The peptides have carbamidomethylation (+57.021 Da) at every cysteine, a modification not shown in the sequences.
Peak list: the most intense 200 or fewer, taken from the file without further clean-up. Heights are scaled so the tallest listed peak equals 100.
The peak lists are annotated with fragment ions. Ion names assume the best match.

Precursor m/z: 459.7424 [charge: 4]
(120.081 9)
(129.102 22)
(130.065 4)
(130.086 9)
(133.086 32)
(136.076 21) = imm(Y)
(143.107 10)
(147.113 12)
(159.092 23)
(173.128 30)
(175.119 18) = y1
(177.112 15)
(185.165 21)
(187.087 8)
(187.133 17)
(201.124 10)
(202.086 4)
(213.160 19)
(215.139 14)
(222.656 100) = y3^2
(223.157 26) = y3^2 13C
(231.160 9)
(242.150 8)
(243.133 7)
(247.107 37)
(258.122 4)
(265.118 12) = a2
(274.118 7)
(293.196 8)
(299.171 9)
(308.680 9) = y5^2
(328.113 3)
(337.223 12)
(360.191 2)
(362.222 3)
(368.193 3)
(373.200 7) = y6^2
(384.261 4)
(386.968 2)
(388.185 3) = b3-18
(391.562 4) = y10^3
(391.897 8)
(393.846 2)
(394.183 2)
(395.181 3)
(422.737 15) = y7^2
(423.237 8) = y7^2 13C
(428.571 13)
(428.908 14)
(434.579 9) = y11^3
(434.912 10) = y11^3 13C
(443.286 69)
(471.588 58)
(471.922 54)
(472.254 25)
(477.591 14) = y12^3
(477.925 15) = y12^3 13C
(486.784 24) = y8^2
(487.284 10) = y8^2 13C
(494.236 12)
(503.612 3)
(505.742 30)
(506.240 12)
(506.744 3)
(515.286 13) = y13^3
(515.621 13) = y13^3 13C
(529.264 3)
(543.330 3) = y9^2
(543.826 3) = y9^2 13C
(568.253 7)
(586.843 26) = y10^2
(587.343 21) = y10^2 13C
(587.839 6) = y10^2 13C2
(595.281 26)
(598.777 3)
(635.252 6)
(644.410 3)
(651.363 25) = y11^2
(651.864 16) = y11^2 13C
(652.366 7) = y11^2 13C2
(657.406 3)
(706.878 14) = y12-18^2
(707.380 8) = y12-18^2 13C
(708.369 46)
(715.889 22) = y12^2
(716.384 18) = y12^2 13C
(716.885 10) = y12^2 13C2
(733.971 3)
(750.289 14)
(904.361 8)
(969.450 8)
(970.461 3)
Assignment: EYIEESLKVEGDLRR
How sure: 0.99
Modifications: none
Formula: C79H130N22O28
Precursor mass error: -1.1 ppm
Intensity explained: 38%
Measured neutral mass: 1834.940 Da

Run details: Digest: trypsin. Fragmentation: HCD; instrument: Q Exactive.